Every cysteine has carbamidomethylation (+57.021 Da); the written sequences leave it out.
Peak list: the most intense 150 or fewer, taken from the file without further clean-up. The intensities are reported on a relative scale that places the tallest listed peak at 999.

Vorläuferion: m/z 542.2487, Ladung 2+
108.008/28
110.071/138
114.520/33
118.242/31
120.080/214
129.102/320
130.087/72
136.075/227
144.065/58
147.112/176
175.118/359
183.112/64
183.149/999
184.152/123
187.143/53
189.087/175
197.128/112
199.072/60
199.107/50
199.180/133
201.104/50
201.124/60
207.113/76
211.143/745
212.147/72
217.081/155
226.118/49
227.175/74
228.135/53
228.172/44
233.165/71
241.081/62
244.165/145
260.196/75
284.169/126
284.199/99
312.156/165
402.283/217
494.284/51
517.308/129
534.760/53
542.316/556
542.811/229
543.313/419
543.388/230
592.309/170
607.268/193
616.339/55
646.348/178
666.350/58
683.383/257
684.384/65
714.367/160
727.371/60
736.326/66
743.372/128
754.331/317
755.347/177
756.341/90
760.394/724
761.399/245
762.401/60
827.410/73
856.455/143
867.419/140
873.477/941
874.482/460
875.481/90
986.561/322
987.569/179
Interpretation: DTLFCYHK (99%)
Modifications: only the fixed ones
Mass error: -2.5 ppm
Intensity explained: 19%
Source protein: RNA cytidine acetyltransferase (NAT10, Q9H0A0)
Protein's organism: Homo sapiens
Observed mass: 1082.483 Da
Order not fixed by the main ion series: D1-T2, C5-Y6
Peak identities: 129.102: y1-H2O; 754.331: y5; 136.075: imm Y; 120.080: imm F; 607.268: y4; 147.112: y1; 189.087: a2; 312.156: b3-H2O; 217.081: b2; 867.419: y6; 110.071: imm H; 284.169: y2; 130.087: y1-NH3; 199.072: b2-H2O

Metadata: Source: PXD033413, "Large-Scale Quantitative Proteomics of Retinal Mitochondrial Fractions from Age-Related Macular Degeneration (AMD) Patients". The origin of the sample is Homo sapiens. Recorded for this sample: material: retinal pigment epithelium, organelle-enriched fraction; clinical group: no AMD (Minnesota Grading System stage 1). Proteins were proteolysed with trypsin. The mass spectrometer was Orbitrap Fusion Lumos.